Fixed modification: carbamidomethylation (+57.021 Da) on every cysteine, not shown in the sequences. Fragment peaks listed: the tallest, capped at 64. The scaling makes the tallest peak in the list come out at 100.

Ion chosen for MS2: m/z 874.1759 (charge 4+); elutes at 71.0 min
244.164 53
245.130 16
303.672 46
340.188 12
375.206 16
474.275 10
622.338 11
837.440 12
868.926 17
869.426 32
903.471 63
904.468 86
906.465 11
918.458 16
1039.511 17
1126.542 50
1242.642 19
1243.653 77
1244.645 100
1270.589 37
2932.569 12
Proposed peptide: TVQNSDTVKNHELAQAVIQM(ox)GSSSDYTVVMPK
Confidence in the match: 90%
Modified residues: oxidation on M20 | Elemental formula: C147H241N41O53S2 | Backbone bonds with an ion: 9 of 31 | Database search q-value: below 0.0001 | Source protein: Maltose/maltodextrin ABC transporter, sugar-binding protein MalX (malX, Q8DT28) | Measured neutral mass: 3492.674 Da | Order not fixed by the main ion series: T1-A16, I18-M20, G21-S22, S24-D25, Y26-V28, P31-K32
Ion assignments: 244.164 y(2)+, 375.206 y(3)+, 474.275 y(4)+, 837.440 y(7)+, 868.926 b(16)++, 869.426 b(16)++ isotope, 918.458 b(17)++, 1039.511 y(9)+, 1126.542 y(10)+, 1270.589 y(12)+

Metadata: The sample was taken from Streptococcus mutans serotype C. Cleaved with trypsin. Instrument of acquisition: Q Exactive HF.